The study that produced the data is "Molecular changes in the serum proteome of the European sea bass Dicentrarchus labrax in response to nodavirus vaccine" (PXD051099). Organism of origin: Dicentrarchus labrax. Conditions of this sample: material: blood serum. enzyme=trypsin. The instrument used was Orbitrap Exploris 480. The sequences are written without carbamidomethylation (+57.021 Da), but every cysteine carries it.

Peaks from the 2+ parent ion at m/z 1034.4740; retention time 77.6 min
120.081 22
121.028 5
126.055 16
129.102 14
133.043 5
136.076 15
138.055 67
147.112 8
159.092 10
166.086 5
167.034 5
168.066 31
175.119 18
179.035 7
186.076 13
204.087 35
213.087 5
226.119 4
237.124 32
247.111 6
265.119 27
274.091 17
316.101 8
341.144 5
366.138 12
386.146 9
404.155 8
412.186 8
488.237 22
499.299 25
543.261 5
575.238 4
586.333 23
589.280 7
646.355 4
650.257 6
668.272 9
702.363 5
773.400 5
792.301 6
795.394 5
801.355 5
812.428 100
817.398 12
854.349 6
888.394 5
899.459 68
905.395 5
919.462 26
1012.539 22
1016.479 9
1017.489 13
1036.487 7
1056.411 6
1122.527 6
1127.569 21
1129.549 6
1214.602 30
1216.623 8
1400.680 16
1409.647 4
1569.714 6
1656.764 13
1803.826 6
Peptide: no confident match